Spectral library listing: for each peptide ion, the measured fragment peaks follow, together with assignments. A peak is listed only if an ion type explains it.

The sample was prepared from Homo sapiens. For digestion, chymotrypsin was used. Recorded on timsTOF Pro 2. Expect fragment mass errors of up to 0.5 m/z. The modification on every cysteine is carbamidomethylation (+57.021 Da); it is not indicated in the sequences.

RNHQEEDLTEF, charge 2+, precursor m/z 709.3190
* 277.15 -> 16 y2-18
* 295.16 -> 9 y2
* 378.20 -> 7 y3-18
* 396.21 -> 9 y3
* 408.24 -> 6 b3
* 511.76 -> 31 b8^2
* 536.30 -> 8 b4
* 562.28 -> 48 b9^2
* 626.80 -> 100 b10^2
* 665.33 -> 13 b5
* 700.33 -> 16 precursor-18^2
* 882.43 -> 30 y7
* 909.38 -> 31 b7
* 1022.45 -> 20 b8
* 1123.49 -> 31 b9
* 1124.50 -> 10 b9 iso1
Assignment confidence: near certain

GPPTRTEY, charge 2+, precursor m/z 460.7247
* 432.25 -> 5 y7^2
* 451.74 -> 2 precursor-18^2
* 509.31 -> 1 b5
* 568.29 -> 2 y4
* 610.35 -> 1 b6
* 669.34 -> 10 y5
* 670.34 -> 2 y5 iso1
* 739.39 -> 5 b7
* 740.39 -> 1 b7 iso1
* 748.37 -> 4 y6-18
* 749.37 -> 7 y6-17
* 750.38 -> 2 y6-17 iso1
* 766.38 -> 100 y6
Assignment confidence: near certain

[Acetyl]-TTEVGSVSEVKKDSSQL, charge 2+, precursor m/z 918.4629
* 242.19 -> 9 y2-18
* 346.20 -> 10 a3
* 347.22 -> 20 y3
* 356.18 -> 51 b3-18
* 374.19 -> 100 b3
* 375.19 -> 31 b3 iso1
* 455.25 -> 11 b4-18
* 473.25 -> 77 b4
* 512.25 -> 15 b5-18
* 530.27 -> 63 b5
* 560.82 -> 8 y10^2
* 599.29 -> 38 b6-18
* 653.86 -> 13 y12^2
* 677.36 -> 21 y6
* 682.37 -> 53 y13^2
* 698.36 -> 75 b7-18
* 699.35 -> 15 b7-18 iso1
* 716.36 -> 31 b7
* 731.90 -> 56 y14^2
* 805.45 -> 18 y7
* 904.51 -> 9 y8
* 909.46 -> 63 precursor-18^2
* 1015.53 -> 9 y9-18
* 1120.57 -> 69 y10
* 1306.63 -> 10 y12
* 1363.66 -> 32 y13
* 1364.68 -> 14 y13 iso1
Assignment confidence: near certain

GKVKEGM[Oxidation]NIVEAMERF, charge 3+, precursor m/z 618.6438
* 285.22 -> 6 b3
* 430.75 -> 23 b8^2
* 441.29 -> 12 y7^2
* 487.29 -> 74 b9^2
* 536.82 -> 29 b10^2
* 542.31 -> 7 b5
* 582.29 -> 9 y4
* 601.33 -> 21 b11^2
* 613.00 -> 17 precursor-18^3
* 636.86 -> 9 b12^2
* 653.33 -> 57 y5
* 746.40 -> 7 b7
* 782.36 -> 100 y6
* 783.36 -> 40 y6 iso1
* 834.91 -> 22 y14^2
* 860.43 -> 28 b8
* 881.42 -> 80 y7
* 882.42 -> 43 y7 iso1
* 973.50 -> 15 b9
Assignment confidence: near certain

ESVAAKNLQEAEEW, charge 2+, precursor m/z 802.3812
* 205.13 -> 11 y1
* 298.17 -> 26 b3-18
* 316.16 -> 79 b3
* 334.17 -> 27 y2
* 387.22 -> 41 b4
* 440.24 -> 28 b5-18
* 441.19 -> 10 b5-18 iso1
* 445.21 -> 14 y3-18
* 458.24 -> 7 b5
* 463.21 -> 21 y3
* 464.22 -> 7 y3 iso1
* 516.23 -> 8 y4-18
* 534.24 -> 14 y4
* 535.81 -> 22 b10^2
* 571.32 -> 51 b11^2
* 586.34 -> 9 b6
* 635.84 -> 63 b12^2 or y11-18^2
* 645.27 -> 10 y5-18 or y11^2
* 663.28 -> 33 y5
* 664.28 -> 9 y5 iso1
* 700.36 -> 100 b7
* 773.33 -> 9 y6-18
* 791.32 -> 24 y6
* 792.33 -> 13 y6 iso1
* 793.39 -> 17 precursor-18^2
* 813.45 -> 27 b8
* 814.42 -> 10 b8 iso1
* 923.50 -> 9 b9-18
* 941.50 -> 28 b9
* 1052.53 -> 9 b10-18
* 1070.54 -> 42 b10
* 1071.54 -> 12 b10 iso1
* 1141.56 -> 20 b11
* 1142.56 -> 8 b11 iso1
* 1146.52 -> 7 y9
* 1217.54 -> 7 y10
* 1270.59 -> 35 b12
* 1399.61 -> 12 b13
Assignment confidence: near certain